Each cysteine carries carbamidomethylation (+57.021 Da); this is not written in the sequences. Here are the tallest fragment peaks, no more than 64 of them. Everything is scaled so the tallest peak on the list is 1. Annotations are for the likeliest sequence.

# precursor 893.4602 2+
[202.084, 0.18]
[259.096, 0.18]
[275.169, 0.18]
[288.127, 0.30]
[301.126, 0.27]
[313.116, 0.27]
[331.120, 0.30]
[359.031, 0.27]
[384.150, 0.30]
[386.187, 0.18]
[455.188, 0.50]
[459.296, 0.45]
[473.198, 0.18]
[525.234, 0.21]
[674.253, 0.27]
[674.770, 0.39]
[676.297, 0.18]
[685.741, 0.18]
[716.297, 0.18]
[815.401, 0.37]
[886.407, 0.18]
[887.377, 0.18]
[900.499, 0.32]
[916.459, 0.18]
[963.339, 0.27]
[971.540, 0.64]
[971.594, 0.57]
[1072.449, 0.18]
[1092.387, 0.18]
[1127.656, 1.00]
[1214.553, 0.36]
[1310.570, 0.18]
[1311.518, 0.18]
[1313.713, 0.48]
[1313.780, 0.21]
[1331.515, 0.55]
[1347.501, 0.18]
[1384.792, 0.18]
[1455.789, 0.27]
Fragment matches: 275.169 y3 +GAK, 459.296 y5 +AI, 900.499 y9, 971.540 y10 +A, 1127.656 y12 +GV, 1313.713 y13 +W, 1455.789 y15 +AA, 202.084 b2 +NS, 331.120 b3 +E, 473.198 b5 +AA, 716.297 b7 +WG, 886.407 b9 +VA, 1214.553 b12 +QEA, 313.116 b3-H2O, 384.150 b4-H2O, 455.188 b5-H2O
ID: NSEAAWGVAQEAIAIGAK
Match confidence: 0.99
Mods: none | Formula: C78H124N22O26 | Matched intensity: 50% | Bond coverage: 10 of 17 | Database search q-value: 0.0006 | Taxon: Escherichia coli | Measured neutral mass: 1784.906 Da

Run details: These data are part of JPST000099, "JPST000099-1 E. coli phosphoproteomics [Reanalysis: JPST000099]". Taxon: Escherichia coli. Conditions of this sample: extract: phosphopeptide enrichment. Cleavage enzyme: trypsin. Tandem mass spectra were obtained on TripleTOF 5600.